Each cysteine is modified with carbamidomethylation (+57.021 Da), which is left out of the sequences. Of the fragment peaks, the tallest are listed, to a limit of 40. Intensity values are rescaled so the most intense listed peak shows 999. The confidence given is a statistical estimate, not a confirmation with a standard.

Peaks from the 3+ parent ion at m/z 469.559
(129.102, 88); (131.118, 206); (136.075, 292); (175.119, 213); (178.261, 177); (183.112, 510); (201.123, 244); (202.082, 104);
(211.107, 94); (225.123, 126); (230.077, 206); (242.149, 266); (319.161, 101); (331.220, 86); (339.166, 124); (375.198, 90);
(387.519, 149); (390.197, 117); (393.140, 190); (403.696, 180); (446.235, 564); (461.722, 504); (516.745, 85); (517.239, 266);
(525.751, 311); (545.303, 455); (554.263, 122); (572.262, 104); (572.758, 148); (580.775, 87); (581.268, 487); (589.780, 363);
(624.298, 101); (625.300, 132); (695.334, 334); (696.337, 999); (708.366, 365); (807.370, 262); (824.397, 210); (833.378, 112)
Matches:
#1 EVQQGEEFERR | confident
Theoretical neutral mass: 1405.6586 Da; Intensity explained: 30%; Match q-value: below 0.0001; Protein match: Adenylate kinase isoenzyme 1 (AK1, A0A2I3MCP8); Residues: 114-124; Neutral mass: 1405.655 Da
Assigned peaks: 175.119 y1+ | 201.123 a2+ | 211.107 b2-H2O+ | 331.220 y2+ | 339.166 b3-H2O+ | 461.722 y7++ | 516.745 y8-H2O++ | 517.239 y8-NH3++ | 525.751 y8++ | 580.775 y9-H2O++ | 581.268 y9-NH3++ | 589.780 y9++
Likely also present: NDYVAAER, charge 2, m/z 469.22; its peaks: 230.077 b2+ | 375.198 y3+ | 393.140 b3+ | 446.235 y4+ | 545.303 y5+ | 708.366 y6+

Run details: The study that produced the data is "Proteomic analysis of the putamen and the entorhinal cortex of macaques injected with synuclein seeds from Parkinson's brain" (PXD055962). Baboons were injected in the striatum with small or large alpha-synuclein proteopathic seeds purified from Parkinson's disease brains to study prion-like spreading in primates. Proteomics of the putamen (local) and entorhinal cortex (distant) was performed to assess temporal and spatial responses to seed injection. Experimental condition: organism: Papio (baboon). Proteins were digested with trypsin. Peptides were fragmented with HCD and the spectra were recorded on Orbitrap Fusion Lumos.